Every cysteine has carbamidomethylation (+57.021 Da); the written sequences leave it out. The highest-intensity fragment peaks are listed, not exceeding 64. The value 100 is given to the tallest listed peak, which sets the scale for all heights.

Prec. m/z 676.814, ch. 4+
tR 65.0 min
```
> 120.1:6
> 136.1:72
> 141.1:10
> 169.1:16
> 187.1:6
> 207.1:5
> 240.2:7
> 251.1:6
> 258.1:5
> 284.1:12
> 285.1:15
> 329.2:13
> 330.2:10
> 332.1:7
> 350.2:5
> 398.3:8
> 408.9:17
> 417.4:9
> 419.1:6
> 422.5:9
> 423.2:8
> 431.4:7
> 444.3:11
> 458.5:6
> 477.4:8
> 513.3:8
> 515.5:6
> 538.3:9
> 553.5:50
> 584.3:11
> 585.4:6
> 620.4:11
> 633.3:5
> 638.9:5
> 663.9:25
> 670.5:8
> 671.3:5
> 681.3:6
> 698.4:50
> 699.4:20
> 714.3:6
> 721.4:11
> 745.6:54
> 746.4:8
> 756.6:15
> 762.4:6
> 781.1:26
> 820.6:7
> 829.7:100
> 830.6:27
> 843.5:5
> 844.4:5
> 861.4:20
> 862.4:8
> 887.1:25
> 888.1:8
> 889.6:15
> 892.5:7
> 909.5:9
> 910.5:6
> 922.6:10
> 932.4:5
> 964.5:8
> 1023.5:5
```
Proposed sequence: FHLDANYADPAYSFQNETTRTDK
Posterior probability: 99%
Modifications: none
Molecular formula: C119H170N32O41
Theoretical neutral mass: 2703.2201 Da
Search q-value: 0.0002
Protein match: TonB-dependent receptor (N4G62_03920, A0ABU5LMK3)
Residues whose order the peaks leave open: F1-H2, S13-Q15, N16-E17, T19-K23
Identified fragments: 136.1 = imm Y; 285.1 = b2; 398.3 = b3; 513.3 = b4; 553.5 = y14+++; 584.3 = b5; 620.4 = y5; 663.9 = y11++; 698.4 = b6; 699.4 = b6 M+1; 721.4 = y6; 745.6 = y12++; 781.1 = y13++; 829.7 = y14++; 843.5 = b7-H2O; 861.4 = b7; 862.4 = b7 M+1; 887.1 = y15++; 922.6 = y16++; 932.4 = b8; 964.5 = y8

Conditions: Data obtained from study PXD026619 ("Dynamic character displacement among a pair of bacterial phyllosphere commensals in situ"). Organisms in this study: Rhizobium sp. Leaf68 and Sphingomonas sp. Leaf257. Two leaf commensal bacteria, Sphingomonas Leaf257 and Rhizobium Leaf68, were recovered from Arabidopsis phyllosphere after mono- or co-colonization and their proteomes compared. Growth on agar served as a reference to in planta conditions. The aim was to test whether co-occurrence shifts proteome allocation. The peptides come from proteins digested with trypsin. Setup: Orbitrap Fusion, HCD. Expect fragment mass errors of up to 0.5 m/z.